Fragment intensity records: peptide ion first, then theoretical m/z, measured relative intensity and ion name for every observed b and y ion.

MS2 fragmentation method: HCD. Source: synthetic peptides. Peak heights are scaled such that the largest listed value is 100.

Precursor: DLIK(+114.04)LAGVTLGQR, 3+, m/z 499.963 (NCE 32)
175.119; 11 <y1>
229.118; 36 <b2>
237.145; 4 <y4++>
287.669; 7 <y5++>
303.178; 4 <y2>
342.202; 6 <b3>
360.199; 100 <y3>
413.245; 2 <b7++>
473.283; 57 <y4>
513.303; 2 <b9++>
569.845; 3 <b10++>
574.331; 98 <y5>
578.844; 12 <y10++>
584.340; 9 <b4>
635.385; 13 <y11++>
673.399; 9 <y6>
697.424; 8 <b5>
730.421; 44 <y7>
768.461; 4 <b6>
801.458; 42 <y8>
825.483; 9 <b7>
914.542; 32 <y9>
924.551; 4 <b8>
1025.599; 2 <b9>

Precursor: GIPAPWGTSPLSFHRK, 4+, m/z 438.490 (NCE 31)
147.113; 20 <y1>
171.113; 40 <b2>
220.640; 5 <y3++>
268.166; 4 <b3>
294.174; 10 <y4++>
295.508; 11 <y7+++>
303.214; 15 <y2>
337.690; 14 <y5++>
339.203; 3 <b4>
394.232; 11 <y6++>
439.235; 4 <y11+++>
440.273; 30 <y3>
442.759; 100 <y7++>
471.586; 66 <y12+++>
486.275; 39 <y8++>
536.799; 12 <y9++>
565.309; 79 <y10++>
587.341; 30 <y4>
658.349; 68 <y11++>
674.373; 96 <y5>
706.875; 45 <y12++>
742.394; 7 <y13++>
787.457; 20 <y6>
884.510; 51 <y7>
971.542; 14 <y8>
1072.590; 6 <y9>
1129.611; 23 <y10>
1315.691; 6 <y11>

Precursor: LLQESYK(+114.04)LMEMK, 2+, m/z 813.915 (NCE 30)
147.113; 25 <y1>
227.175; 46 <b2>
278.153; 49 <y2>
355.234; 36 <b3>
407.196; 22 <y3>
484.277; 10 <b4>
538.236; 50 <y4>
572.280; 6 <y8++>
651.320; 52 <y5>
700.831; 18 <y10++>
757.373; 28 <y11++>
893.458; 47 <y6>
1056.522; 43 <y7>
1089.594; 9 <b8>
1143.554; 93 <y8>
1220.634; 7 <b9>
1272.596; 100 <y9>
1400.655; 40 <y10>

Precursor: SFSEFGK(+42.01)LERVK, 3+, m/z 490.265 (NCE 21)
235.108; 10 <b2>
436.272; 1 <y7++>
509.806; 5 <y8++>
574.327; 5 <y9++>
617.843; 100 <y10++>
691.377; 3 <y11++>

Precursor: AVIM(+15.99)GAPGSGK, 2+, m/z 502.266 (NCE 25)
171.113; 16 <b2>
204.134; 2 <y2>
284.197; 10 <b3>
360.671; 7 <y8++>
417.213; 100 <y9++>
431.232; 7 <b4>
445.241; 18 <y5>
466.747; 4 <y10++>
488.254; 1 <b5>
516.278; 4 <y6>
559.291; 4 <b6>
573.299; 27 <y7>
656.344; 3 <b7>
720.334; 31 <y8>
833.419; 21 <y9>

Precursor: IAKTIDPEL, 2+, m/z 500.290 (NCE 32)
132.102; 100 <y1>
185.128; 29 <b2>
313.223; 18 <b3>
321.695; 5 <b6++>
358.197; 29 <y3>
370.221; 11 <b7++>
414.271; 25 <b4>
434.742; 2 <b8++>
473.224; 5 <y4>
527.355; 13 <b5>
739.435; 7 <b7>
815.451; 35 <y7>
868.477; 49 <b8>
886.488; 42 <y8>

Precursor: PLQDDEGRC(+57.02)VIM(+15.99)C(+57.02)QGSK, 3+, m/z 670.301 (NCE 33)
147.113; 14 <y1>
211.144; 53 <b2>
234.145; 15 <y2>
291.166; 28 <y3>
339.203; 14 <b3>
419.225; 10 <y4>
454.230; 8 <b4>
536.230; 6 <b9++>
569.257; 5 <b5>
579.255; 18 <y5>
585.764; 8 <b10++>
642.306; 5 <b11++>
656.302; 16 <y11++>
715.824; 3 <b12++>
720.823; 32 <y12++>
726.291; 18 <y6>
778.337; 22 <y13++>
835.850; 51 <y14++>
839.375; 10 <y7>
859.868; 43 <b14++>
899.879; 100 <y15++>
938.443; 2 <y8>
956.422; 59 <y16++>
1098.474; 3 <y9>

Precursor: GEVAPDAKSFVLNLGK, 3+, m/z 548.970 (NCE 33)
147.113; 9 <y1>
187.071; 100 <b2>
204.134; 32 <y2>
286.140; 53 <b3>
317.218; 17 <y3>
357.177; 7 <b4>
431.261; 16 <y4>
454.230; 1 <b5>
503.308; 4 <y9++>
538.827; 20 <y10++>
544.345; 16 <y5>
596.340; 11 <y11++>
643.414; 9 <y6>
644.867; 89 <y12++>
680.385; 42 <y13++>
729.919; 11 <y14++>
790.482; 8 <y7>
877.514; 24 <y8>
1005.609; 7 <y9>
1076.646; 6 <y10>
1191.673; 5 <y11>
1288.726; 3 <y12>